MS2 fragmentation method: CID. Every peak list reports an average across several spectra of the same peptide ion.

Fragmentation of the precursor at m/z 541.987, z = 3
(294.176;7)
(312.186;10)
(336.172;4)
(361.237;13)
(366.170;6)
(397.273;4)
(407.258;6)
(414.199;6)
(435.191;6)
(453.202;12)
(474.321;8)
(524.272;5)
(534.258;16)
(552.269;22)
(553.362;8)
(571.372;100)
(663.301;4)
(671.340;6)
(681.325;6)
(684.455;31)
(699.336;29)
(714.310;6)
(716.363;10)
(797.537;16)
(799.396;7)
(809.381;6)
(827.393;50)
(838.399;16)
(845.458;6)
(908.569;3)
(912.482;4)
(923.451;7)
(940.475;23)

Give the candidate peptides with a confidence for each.
LDHSVFQIIPLTLK
Conf.: very strong

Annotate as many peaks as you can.
mz,ion
294.176,internal-PLT-H2O
312.186,internal-PLT
361.237,y3+
366.170,b3+
414.199,b7++
435.191,b4-H2O+
453.202,b4+
474.321,y4+
524.272,a5+
534.258,b5-H2O+
552.269,b5+
553.362,y5-H2O+
571.372,y5+
671.340,a6+
681.325,b6-H2O+
684.455,y6+
699.336,b6+
797.537,y7+
799.396,a7+
809.381,b7-H2O+
827.393,b7+
908.569,y8-NH3+
912.482,a8+
923.451,b8-NH3+
940.475,b8+

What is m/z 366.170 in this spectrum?
The identity of the m/z 366.170 peak is b3+: the first 3 residues (LDH), charge 1+.